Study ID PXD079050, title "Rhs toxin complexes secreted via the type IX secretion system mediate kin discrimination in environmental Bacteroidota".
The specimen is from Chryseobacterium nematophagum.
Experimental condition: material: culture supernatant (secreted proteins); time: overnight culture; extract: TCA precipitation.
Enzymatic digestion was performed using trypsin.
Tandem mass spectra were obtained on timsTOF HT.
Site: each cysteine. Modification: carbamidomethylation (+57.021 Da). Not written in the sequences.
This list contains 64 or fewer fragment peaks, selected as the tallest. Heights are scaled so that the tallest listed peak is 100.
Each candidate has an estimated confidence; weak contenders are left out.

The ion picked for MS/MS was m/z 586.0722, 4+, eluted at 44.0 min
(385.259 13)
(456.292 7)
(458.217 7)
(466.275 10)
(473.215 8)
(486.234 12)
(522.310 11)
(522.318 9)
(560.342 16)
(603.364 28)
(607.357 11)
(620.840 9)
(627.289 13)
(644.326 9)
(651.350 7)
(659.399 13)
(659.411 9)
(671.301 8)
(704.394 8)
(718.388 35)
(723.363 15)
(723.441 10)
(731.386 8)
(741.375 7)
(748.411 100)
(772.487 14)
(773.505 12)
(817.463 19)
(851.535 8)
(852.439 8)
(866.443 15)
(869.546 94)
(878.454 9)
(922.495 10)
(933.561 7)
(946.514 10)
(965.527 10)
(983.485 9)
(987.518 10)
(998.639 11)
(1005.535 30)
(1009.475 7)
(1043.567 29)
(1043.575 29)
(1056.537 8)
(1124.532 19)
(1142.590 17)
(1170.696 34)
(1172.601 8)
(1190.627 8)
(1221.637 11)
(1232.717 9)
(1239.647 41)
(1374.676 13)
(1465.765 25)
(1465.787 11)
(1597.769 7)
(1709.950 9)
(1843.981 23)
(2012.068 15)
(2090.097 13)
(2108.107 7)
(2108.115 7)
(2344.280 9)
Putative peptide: VADIVILKDHINMMPEHPLR
Certainty: 0.90
Mods: none
Formula: C104H173N29O28S2
Monoisotopic mass: 2340.2446 Da
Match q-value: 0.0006
Taxon: Chryseobacterium nematophagum
Measured neutral mass: 2340.260 Da
Explained peaks: 385.259 -> y3, 522.318 -> y4, 651.350 -> y5, 731.386 -> y6-NH3, 748.411 -> y6, 922.495 -> y15++, 1124.532 -> y9, 1374.676 -> y11, 1843.981 -> y15